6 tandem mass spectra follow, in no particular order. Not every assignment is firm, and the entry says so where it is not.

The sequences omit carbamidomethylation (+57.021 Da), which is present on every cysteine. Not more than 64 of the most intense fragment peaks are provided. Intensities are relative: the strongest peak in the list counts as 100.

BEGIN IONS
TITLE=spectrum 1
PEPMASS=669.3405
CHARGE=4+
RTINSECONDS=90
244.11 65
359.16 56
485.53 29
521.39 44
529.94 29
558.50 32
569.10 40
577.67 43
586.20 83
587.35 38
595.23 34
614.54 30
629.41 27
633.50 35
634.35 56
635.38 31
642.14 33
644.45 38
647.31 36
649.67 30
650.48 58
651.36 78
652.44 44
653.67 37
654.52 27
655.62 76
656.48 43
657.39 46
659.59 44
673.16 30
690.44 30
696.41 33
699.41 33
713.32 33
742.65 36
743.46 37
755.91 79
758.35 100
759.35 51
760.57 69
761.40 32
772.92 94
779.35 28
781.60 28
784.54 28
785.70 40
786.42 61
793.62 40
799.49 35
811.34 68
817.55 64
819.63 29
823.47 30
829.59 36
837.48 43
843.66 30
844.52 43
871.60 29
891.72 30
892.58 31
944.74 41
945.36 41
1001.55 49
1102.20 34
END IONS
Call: STLKPEGQQ(+0.98)ALDQLYSQLSNLDPK
Assignment confidence: possible, 55%
Lower-ranked matches: STLKPEGQ(+0.98)QALDQLYSQLSNLDPK (unlikely, 30%); STLKPEGQQALDQ(+0.98)LYSQLSNLDPK (unlikely, 10%)
Localization is not certain.
Neutral mass: 2673.333 Da
Fragment ions (first sequence): y2 (244.11), y3 (359.16), y5 (586.20), y7 (786.42), y9 (1001.55), y14++ (817.55), b7 (713.32), b9++ (485.53), b10++ (521.39), b13++ (699.41), b14++ (755.91), b15++ (837.48), b20++ (1102.20), b8-H2O or y22-H2O+++ (823.47), y5 M+1 (587.35)

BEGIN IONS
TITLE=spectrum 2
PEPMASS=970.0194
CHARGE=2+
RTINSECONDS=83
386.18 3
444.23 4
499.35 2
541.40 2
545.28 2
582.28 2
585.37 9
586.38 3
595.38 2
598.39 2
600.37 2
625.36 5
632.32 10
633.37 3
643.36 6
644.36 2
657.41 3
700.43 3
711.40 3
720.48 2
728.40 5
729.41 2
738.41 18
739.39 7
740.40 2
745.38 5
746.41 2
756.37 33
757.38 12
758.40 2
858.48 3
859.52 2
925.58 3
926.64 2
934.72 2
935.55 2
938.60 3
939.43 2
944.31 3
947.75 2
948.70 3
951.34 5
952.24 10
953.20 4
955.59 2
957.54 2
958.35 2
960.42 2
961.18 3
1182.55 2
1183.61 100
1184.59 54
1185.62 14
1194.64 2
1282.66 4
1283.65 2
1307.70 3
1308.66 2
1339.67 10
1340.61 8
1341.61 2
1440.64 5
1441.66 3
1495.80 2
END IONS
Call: IE(+14.02)ELTGVPIDIISTGPDR
Assignment confidence: possible, 45%
Lower-ranked matches: IEE(+14.02)LTGVPIDIISTGPDR (possible, 45%)
Localization is not certain.
Neutral mass: 1938.024 Da
Fragment ions (first sequence): y4 (444.23), y5 (545.28), y6 (632.32), y7 (745.38), y8 (858.48), y11 (1183.61), y12 (1282.66), y13 (1339.67), y14 (1440.64), b3 (386.18), b4 (499.35), b5 (600.37), b6 (657.41), b7 (756.37), b11 (1194.64), b12 (1307.70), b14 (1495.80), b5-H2O (582.28), b7-H2O (738.41), a9 (938.60), p-H2O++ (961.18), y6 M+1 (633.37), y7 M+1 (746.41), b7 M+1 (757.38), y8 M+1 (859.52), y11 M+1 (1184.59), y12 M+1 (1283.65), b12 M+1 (1308.66), y13 M+1 (1340.61), y14 M+1 (1441.66)

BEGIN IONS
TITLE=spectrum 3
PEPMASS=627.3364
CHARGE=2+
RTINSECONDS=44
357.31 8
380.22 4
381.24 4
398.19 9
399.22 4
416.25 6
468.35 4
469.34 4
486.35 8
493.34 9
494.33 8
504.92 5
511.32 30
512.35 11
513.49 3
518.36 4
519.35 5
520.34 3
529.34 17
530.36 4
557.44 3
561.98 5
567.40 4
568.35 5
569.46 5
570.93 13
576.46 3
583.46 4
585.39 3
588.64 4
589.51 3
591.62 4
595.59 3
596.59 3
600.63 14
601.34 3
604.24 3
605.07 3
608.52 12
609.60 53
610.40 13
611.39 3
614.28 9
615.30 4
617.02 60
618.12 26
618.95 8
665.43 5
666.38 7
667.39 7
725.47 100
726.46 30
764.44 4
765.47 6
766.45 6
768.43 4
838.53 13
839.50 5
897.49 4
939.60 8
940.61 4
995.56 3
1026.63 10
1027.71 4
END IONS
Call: (+42.01)-ANSTLPAAEPLK
Assignment confidence: probable, 85%
Lower-ranked matches: anything else (unlikely, 15%)
Theoretical neutral mass: 1252.6663 Da
Bond coverage: 8 of 11
Neutral mass: 1252.658 Da
Fragment ions: y3 (357.31), y4 (486.35), y5 (557.44), y7 (725.47), y8 (838.53), y9 (939.60), y10 (1026.63), y11++ (570.93), b4 (416.25), b5 (529.34), b8 (768.43), b9 (897.49), y4-H2O (468.35), b4-H2O (398.19), b5-H2O (511.32), b5 M+1 (530.36), y7 M+1 (726.46), y8 M+1 (839.50), y9 M+1 (940.61), y10 M+1 (1027.71)

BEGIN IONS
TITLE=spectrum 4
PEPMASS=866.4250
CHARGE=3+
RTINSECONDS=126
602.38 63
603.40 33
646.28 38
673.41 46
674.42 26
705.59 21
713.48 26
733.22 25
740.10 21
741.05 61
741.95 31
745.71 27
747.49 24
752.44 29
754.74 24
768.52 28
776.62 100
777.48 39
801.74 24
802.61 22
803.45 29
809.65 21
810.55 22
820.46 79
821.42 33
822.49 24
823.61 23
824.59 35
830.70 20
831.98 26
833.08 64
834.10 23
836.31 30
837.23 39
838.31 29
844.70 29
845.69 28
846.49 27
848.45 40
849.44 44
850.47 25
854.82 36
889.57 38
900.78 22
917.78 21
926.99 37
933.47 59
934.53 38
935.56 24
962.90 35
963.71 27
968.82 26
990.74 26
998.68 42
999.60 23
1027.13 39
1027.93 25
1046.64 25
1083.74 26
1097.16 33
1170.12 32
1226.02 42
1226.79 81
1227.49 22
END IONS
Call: FPDPAANP(+15.99)YLCFAALLM(+15.99)AGLDGIK
Assignment confidence: unlikely, 20%
Lower-ranked matches: FPDP(+15.99)AANPYLCFAALLM(+15.99)AGLDGIK (unlikely, 5%); FP(+15.99)DPAANPYLCFAALLM(+15.99)AGLDGIK (unlikely, 5%); anything else (likely, 70%)
Localization is not certain.
Neutral mass: 2596.253 Da
Fragment ions (first sequence): y6 (602.38), y7 (673.41), y8 (820.46), y9 (933.47), y10 (1046.64), b7 (713.48), b12++ (705.59), b13++ (741.05), b14++ (776.62), b15++ (833.08), b16++ (889.57), b17++ (962.90), b18++ (998.68), b19++ (1027.13), b20++ (1083.74), y8-NH3 (803.45), b23++ or y23++ (1226.02), y6 M+1 (603.40), y7 M+1 (674.42), y8 M+1 (821.42), y9 M+1 (934.53)

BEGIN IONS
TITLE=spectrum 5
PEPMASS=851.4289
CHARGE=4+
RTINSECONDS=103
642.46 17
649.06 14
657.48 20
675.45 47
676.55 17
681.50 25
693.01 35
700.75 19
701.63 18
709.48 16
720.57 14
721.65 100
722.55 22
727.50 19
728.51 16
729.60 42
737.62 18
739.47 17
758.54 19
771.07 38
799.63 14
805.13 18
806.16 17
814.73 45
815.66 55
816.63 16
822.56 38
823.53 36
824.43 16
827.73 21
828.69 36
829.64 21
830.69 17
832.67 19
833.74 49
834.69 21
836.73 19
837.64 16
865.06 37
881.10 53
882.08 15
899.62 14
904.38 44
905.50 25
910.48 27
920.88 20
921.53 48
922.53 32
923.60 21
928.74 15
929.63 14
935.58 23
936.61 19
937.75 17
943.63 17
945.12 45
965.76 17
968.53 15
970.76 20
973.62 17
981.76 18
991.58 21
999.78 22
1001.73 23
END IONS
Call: FSLVEVTQSPSLLLQGM(+15.99)VGSQM(+31.99)PIAVSHGEGR
Assignment confidence: unlikely, 35%
Lower-ranked matches: anything else (likely, 65%)
Neutral mass: 3401.686 Da
Fragment ions: y17++ (881.10), y18++ (945.12), b6 (675.45), b8 (904.38), b9 (991.58), b6 M+1 (676.55), b8 M+1 (905.50)

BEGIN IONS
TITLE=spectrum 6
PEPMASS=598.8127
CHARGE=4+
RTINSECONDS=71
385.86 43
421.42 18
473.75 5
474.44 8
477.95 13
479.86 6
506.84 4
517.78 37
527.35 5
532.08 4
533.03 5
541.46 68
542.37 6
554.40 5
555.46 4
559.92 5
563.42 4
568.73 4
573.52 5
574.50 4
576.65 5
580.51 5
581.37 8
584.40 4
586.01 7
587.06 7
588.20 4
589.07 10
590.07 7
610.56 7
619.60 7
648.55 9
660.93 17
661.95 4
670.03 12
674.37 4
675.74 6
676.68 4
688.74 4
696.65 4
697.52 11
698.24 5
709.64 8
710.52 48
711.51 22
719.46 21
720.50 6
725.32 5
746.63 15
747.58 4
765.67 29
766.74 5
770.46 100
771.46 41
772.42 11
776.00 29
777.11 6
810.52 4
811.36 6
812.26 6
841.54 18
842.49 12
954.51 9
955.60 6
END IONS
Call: AEAAVVEHTAEETVIAPAQVVEK picked at isotope +1
Assignment confidence: probable, 90%
Lower-ranked matches: none in contention
Theoretical neutral mass: 2390.2329 Da
Bond coverage: 6 of 22
Neutral mass: 2391.222 Da (M+1 peak)
Fragment ions: y4 (474.44), y7 (770.46), y7++ (385.86), y8 (841.54), y8++ (421.42), y9 (954.51), y9++ (477.95), b6 (541.46), b13++ (670.03), b14++ (719.46), b15++ (776.00), y5-H2O (584.40), b13-H2O++ (660.93), b14-H2O++ (710.52), b6 M+1 (542.37), y7 M+1 (771.46), y8 M+1 (842.49), y9 M+1 (955.60)

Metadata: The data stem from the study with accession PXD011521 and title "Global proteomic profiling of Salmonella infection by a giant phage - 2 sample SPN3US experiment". The digesting enzyme was trypsin. The instrument in this experiment was LTQ Orbitrap Velos. MS2 resolution: low (0.5 m/z tolerance).